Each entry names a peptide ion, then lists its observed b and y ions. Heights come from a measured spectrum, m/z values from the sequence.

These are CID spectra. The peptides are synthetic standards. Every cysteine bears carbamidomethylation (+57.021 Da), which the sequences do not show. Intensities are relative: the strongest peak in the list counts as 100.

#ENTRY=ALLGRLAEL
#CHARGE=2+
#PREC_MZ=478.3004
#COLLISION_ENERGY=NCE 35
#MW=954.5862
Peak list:
Mz:185.1284 | ab:37 | assignment:b2+
Mz:256.1712 | ab:1 | assignment:b5++
Mz:261.1445 | ab:14 | assignment:y2+
Mz:298.2125 | ab:15 | assignment:b3+
Mz:301.1870 | ab:1 | assignment:y5++
Mz:332.1816 | ab:4 | assignment:y3+
Mz:348.2318 | ab:3 | assignment:b7++
Mz:355.2340 | ab:3 | assignment:b4+
Mz:386.2398 | ab:99 | assignment:y7++
Mz:412.7531 | ab:84 | assignment:b8++
Mz:442.7818 | ab:10 | assignment:y8++
Mz:445.2657 | ab:6 | assignment:y4+
Mz:511.3351 | ab:8 | assignment:b5+
Mz:601.3668 | ab:8 | assignment:y5+
Mz:624.4191 | ab:9 | assignment:b6+
Mz:658.3882 | ab:60 | assignment:y6+
Mz:695.4563 | ab:62 | assignment:b7+
Mz:771.4723 | ab:100 | assignment:y7+
Mz:824.4988 | ab:51 | assignment:b8+
Mz:884.5564 | ab:1 | assignment:y8+
$$$$

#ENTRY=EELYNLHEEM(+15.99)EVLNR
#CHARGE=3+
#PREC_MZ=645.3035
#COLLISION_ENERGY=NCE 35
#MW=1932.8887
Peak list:
Mz:251.1608 | ab:4 | assignment:y4++
Mz:259.0925 | ab:4 | assignment:b2+
Mz:289.1619 | ab:16 | assignment:y2+
Mz:372.1765 | ab:5 | assignment:b3+
Mz:389.1998 | ab:22 | assignment:y6++
Mz:402.2459 | ab:82 | assignment:y3+
Mz:453.7211 | ab:2 | assignment:y7++
Mz:501.3144 | ab:21 | assignment:y4+
Mz:518.2424 | ab:11 | assignment:y8++
Mz:535.2399 | ab:5 | assignment:b4+
Mz:586.7719 | ab:31 | assignment:y9++
Mz:630.3569 | ab:32 | assignment:y5+
Mz:700.3354 | ab:100 | assignment:y11++
Mz:717.2981 | ab:3 | assignment:b11++
Mz:762.3668 | ab:2 | assignment:b6+
Mz:766.8323 | ab:4 | assignment:b12++
Mz:777.3923 | ab:7 | assignment:y6+
Mz:781.8670 | ab:61 | assignment:y12++
Mz:823.3743 | ab:3 | assignment:b13++
Mz:838.4091 | ab:39 | assignment:y13++
Mz:880.3958 | ab:4 | assignment:b14++
Mz:899.4258 | ab:7 | assignment:b7+
Mz:902.9304 | ab:2 | assignment:y14++
Mz:906.4349 | ab:3 | assignment:y7+
Mz:1028.4684 | ab:2 | assignment:b8+
Mz:1035.4775 | ab:4 | assignment:y8+
Mz:1157.5110 | ab:1 | assignment:b9+
Mz:1285.6205 | ab:1 | assignment:y10+
Mz:1399.6635 | ab:1 | assignment:y11+
$$$$

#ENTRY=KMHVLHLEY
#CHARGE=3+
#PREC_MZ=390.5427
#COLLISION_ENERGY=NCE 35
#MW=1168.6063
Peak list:
Mz:182.0812 | ab:60 | assignment:y1+
Mz:199.1045 | ab:1 | assignment:b3++
Mz:248.6387 | ab:1 | assignment:b4++
Mz:260.1427 | ab:6 | assignment:b2+
Mz:281.1370 | ab:1 | assignment:y4++
Mz:305.1807 | ab:1 | assignment:b5++
Mz:311.1237 | ab:3 | assignment:y2+
Mz:373.7101 | ab:7 | assignment:b6++
Mz:387.2133 | ab:1 | assignment:y6++
Mz:397.2016 | ab:2 | assignment:b3+
Mz:424.2078 | ab:2 | assignment:y3+
Mz:430.2522 | ab:13 | assignment:b7++
Mz:455.7427 | ab:1 | assignment:y7++
Mz:494.7735 | ab:100 | assignment:b8++
Mz:521.2629 | ab:5 | assignment:y8++
Mz:561.2667 | ab:1 | assignment:y4+
Mz:609.3541 | ab:1 | assignment:b5+
Mz:674.3508 | ab:2 | assignment:y5+
Mz:746.4130 | ab:1 | assignment:b6+
Mz:773.4192 | ab:1 | assignment:y6+
$$$$